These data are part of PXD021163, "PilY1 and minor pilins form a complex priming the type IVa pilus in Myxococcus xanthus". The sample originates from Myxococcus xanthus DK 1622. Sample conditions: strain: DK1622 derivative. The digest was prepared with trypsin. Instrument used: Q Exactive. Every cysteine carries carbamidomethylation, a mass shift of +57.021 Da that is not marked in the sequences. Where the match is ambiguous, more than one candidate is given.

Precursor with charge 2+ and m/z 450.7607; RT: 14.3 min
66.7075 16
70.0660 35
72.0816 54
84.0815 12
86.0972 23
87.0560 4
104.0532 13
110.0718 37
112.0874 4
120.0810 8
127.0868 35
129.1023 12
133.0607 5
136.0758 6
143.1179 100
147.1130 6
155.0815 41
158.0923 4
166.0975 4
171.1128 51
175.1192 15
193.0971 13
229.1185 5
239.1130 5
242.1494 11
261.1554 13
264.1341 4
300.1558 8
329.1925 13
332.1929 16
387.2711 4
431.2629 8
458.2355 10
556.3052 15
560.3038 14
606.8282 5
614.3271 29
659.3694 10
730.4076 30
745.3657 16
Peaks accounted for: 147.1130 [y1 +K] | 261.1554 [y3 +GG] | 332.1929 [y4 +A] | 431.2629 [y5 +V] | 560.3038 [y6 +E] | 659.3694 [y7 +V] | 730.4076 [y8 +A] | 171.1128 [b2 +AV] | 242.1494 [b3 +A] | 129.1023 [y1-H2O] | 143.1179 [a2] | 229.1185 [int VE] | 300.1558 [int AVE] | 72.0816 [immonium V] | 84.0815 [immonium K-NH3]
Sequence: AVAVEVAGGK
Estimated probability: 0.99
Close rivals: none
Modified residues: none
Calculated mass: 899.5076 Da
Error: -0.9 ppm
Intensity explained: 49%
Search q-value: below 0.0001
Neutral mass: 899.507 Da
Residues the ladder does not order: A1-V2